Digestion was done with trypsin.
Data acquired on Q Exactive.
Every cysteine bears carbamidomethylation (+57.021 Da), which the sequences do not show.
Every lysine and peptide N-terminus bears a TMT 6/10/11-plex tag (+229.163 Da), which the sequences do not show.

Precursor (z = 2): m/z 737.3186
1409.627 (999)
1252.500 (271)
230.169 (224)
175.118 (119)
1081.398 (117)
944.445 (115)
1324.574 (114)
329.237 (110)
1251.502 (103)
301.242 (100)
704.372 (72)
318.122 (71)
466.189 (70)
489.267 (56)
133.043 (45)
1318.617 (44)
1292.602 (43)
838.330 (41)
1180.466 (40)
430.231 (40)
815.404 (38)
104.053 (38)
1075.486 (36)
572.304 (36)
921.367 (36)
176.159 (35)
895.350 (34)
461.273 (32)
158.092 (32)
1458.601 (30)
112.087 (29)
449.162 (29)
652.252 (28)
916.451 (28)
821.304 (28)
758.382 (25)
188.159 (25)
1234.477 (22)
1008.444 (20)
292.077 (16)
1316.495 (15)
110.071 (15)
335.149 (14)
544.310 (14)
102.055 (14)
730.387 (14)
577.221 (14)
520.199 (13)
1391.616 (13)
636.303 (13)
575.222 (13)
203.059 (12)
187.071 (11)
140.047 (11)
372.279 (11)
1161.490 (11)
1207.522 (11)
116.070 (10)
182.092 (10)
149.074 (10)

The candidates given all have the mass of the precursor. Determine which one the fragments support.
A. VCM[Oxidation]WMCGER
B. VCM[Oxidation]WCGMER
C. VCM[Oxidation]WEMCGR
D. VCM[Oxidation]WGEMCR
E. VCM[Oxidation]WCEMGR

D
How many b and y ions does each candidate match? 6 for A, 6 for B, 6 for C, 9 for D and 6 for E.

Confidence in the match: 0.99
Annotation: immonium E = 102.055 | immonium M = 104.053 | immonium R-NH3 = 112.087 | immonium C(cam) = 133.043 | y1-NH3 = 158.092 | y1 = 175.118 | intact tag = 230.169 | a1 = 301.242 | y2-NH3 = 318.122 | b1 = 329.237 | y2 = 335.149 | y3-NH3 = 449.162 | a2 = 461.273 | y3 = 466.189 | b2 = 489.267 | b3-CH4SO = 572.304 | y4-H2O = 577.221 | b3 = 636.303 | y5 = 652.252 | b4-CH4SO = 758.382 | b5-CH4SO = 815.404 | y6-NH3 = 821.304 | y6 = 838.330 | y7-CH4SO = 921.367 | b6-CH4SO = 944.445 | b6 = 1008.444 | b7-CH4SO = 1075.486 | y8-CH4SO = 1081.398